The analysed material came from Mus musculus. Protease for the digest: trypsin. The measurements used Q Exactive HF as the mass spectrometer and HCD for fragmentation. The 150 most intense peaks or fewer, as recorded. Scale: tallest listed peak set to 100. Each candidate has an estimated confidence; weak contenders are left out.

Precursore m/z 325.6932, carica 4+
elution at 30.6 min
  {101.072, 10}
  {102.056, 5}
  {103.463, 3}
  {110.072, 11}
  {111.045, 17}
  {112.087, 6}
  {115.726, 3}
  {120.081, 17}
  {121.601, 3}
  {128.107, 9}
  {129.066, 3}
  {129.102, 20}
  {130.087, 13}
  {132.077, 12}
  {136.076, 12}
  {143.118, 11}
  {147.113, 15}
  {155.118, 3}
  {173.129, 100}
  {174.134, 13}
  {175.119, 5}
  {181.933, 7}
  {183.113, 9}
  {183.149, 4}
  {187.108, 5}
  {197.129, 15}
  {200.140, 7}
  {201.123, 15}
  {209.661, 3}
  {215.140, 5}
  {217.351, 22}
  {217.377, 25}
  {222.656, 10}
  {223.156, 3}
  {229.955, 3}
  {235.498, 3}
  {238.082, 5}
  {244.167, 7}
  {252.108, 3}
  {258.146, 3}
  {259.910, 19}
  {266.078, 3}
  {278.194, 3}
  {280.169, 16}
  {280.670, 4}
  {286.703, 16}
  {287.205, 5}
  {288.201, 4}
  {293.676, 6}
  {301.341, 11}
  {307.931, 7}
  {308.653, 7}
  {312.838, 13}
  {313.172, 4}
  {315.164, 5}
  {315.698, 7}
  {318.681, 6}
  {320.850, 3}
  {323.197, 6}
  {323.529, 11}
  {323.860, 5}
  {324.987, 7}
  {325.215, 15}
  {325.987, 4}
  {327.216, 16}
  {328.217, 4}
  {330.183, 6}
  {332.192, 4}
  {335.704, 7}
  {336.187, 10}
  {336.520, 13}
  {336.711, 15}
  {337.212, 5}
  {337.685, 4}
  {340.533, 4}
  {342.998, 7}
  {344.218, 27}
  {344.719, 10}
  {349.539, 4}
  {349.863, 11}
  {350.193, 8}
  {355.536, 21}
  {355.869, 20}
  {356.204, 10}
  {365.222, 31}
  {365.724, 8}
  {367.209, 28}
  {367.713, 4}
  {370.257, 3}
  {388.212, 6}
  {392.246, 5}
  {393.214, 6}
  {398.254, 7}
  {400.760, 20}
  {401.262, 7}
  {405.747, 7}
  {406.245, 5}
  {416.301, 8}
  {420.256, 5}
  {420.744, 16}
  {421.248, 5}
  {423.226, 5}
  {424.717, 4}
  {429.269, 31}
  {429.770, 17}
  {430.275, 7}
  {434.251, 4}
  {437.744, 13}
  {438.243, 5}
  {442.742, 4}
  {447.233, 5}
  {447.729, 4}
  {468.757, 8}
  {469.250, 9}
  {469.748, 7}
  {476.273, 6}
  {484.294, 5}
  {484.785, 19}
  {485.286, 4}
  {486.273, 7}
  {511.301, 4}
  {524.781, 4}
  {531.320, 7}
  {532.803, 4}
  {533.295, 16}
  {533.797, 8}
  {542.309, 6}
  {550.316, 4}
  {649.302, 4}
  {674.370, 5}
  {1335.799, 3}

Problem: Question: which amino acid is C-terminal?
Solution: Lysine, written K.

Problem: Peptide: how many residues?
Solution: 11 amino acid residues.

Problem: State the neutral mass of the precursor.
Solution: 1298.744 Da; that is (m/z − 1.00728) times 4.

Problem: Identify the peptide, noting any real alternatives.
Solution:
* SINQGLDRLRK | confident

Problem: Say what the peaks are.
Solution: 147.11 is y1 | 416.30 is y3 | 286.70 is y4 2+ | 344.22 is y5 2+ | 400.76 is y6 2+ | 429.27 is y7 2+ | 550.32 is y9 2+ | 367.21 is y9 3+ | 201.12 is b2 | 315.16 is b3 | 442.74 is b8 2+ | 129.10 is y1-H2O | 130.09 is y1-NH3 | 200.14 is y3-NH3 2+ | 278.19 is y4-NH3 2+ | 335.70 is y5-NH3 2+ | 392.25 is y6-NH3 2+ | 420.26 is y7-H2O 2+ | 484.29 is y8-H2O 2+ | 484.79 is y8-NH3 2+ | 183.11 is b2-H2O | 173.13 is a2 | 101.07 is imm(Q) | 112.09 is imm(R-NH3) | 174.13 is a2 13C | 287.21 is y4 2+ 13C | 344.72 is y5 2+ 13C | 401.26 is y6 2+ 13C | 429.77 is y7 2+ 13C | 430.28 is y7 2+ 13C2 | 485.29 is y8-NH3 2+ 13C

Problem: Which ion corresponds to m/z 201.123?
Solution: Ion: b2. m/z: 201.123. Corresponds to the first 2 residues (SI), charge 1+.

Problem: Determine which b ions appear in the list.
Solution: b2, b3 and b8.

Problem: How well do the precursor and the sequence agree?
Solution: The theoretical value, m/z 325.6927, yields a relative error of +1.4 ppm.